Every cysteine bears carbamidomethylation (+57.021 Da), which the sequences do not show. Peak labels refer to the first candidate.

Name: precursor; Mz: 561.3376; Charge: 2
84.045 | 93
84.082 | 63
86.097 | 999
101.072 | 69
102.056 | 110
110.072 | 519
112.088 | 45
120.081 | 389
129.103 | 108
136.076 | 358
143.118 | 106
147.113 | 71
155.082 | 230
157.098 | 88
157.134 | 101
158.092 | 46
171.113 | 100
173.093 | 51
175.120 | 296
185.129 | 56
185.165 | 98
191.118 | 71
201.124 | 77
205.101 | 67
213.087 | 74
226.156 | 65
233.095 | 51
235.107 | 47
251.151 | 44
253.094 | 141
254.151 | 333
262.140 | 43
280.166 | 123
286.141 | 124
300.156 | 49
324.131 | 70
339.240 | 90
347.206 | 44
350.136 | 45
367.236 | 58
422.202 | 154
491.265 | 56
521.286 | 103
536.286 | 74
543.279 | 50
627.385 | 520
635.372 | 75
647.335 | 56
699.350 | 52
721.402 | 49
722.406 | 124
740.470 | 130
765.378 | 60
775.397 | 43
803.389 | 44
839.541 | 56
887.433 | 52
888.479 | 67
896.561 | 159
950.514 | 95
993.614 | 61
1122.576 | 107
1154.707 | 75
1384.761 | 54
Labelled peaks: 175.120 [y1 +R]; 627.385 [y5]; 740.470 [y6 +I]; 839.541 [y7 +V]; 896.561 [y8 +G]; 993.614 [y9 +P]; 158.092 [y1-NH3]; 101.072 [a2]; 254.151 [int. PGV]; 367.236 [int. PGVI]; 84.045 [E-H2O immonium]; 86.097 [L/I immonium]; 102.056 [E immonium]; 112.088 [R-NH3 immonium]
Putative peptide: GAPGVIPELLR
Chance of being right: 0.99
Mods: none
Monoisotopic mass: 1120.6604 Da
Matched intensity: 38%
Cleavages seen: 6 of 10
From protein: CGNR zinc finger (SRIMR7_41545, A0ABY3ZEP1)
Location: 94-104
Species: Streptomyces rimosus
Precursor neutral mass: 1120.661 Da
Order not shown by the fragments: G1-A2, P7-L10

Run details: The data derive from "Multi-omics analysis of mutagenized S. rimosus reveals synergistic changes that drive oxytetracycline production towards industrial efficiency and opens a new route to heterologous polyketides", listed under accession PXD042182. The sample was prepared from Streptomyces rimosus subsp. rimosus. The sample: material: cells. Cleaved with trypsin. Tandem mass spectra were obtained on Q Exactive HF. Note that fragments of known charge are reported as if singly charged.